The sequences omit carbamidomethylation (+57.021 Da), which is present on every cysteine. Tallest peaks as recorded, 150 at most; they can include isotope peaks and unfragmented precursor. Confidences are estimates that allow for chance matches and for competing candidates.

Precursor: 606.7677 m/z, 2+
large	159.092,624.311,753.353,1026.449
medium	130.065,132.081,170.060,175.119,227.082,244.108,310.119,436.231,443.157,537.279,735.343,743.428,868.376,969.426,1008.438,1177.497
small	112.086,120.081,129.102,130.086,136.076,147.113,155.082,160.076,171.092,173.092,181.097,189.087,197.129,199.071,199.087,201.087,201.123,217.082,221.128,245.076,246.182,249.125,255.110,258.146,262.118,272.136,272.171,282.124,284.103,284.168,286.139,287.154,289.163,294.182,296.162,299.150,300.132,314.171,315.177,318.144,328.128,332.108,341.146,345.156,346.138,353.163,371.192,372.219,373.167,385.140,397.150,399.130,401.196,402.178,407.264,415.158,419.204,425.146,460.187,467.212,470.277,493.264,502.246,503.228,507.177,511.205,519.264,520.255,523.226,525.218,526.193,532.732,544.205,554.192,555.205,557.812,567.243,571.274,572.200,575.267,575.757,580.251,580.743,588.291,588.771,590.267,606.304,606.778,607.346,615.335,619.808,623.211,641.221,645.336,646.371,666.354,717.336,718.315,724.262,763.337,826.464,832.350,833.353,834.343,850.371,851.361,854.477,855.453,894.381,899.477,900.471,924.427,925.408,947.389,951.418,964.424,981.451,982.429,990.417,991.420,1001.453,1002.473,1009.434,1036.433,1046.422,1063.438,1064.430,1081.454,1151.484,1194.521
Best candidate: WGTDESTFNR
Assignment confidence: high, 99%
Modified residues: none | Elemental formula: C52H73N15O19 | Theoretical neutral mass: 1211.5207 Da | Precursor error: +0.1 ppm | Bonds covered: 9 of 9 | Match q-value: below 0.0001 | Residues whose order the peaks leave open: none
Peak assignments:
immonium R-17: 112.09
immonium F: 120.08
immonium W: 159.09
y1: 175.12
internal ST: 189.09
internal TD-18: 199.07
internal TD: 217.08
internal TF-28: 221.13
b2: 244.11
internal DE: 245.08
internal TF: 249.13
internal FN: 262.12
y2-17: 272.14
y2: 289.16
internal DES: 332.11
b3: 345.16
y3-17: 419.20
y3: 436.23
b4: 460.19
y4-18: 519.26
y4-17: 520.26
y4: 537.28
y5: 624.31
y6-18: 735.34
y6: 753.35
y7-18: 850.37
y7-17: 851.36
y7: 868.38
y8-18: 951.42
y8: 969.43
y9-18: 1008.44
y9-18 13C: 1009.43
y9: 1026.45

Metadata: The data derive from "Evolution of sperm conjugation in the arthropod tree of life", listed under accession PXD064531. Sample details: organism: Cuerna striata; material: spermatostyles (pooled from several males); extract: SDS-PAGE gel slice, in-gel tryptic digest; fraction: gel slice 3. Proteins were digested with trypsin. Instrument for these spectra: Orbitrap Fusion Lumos.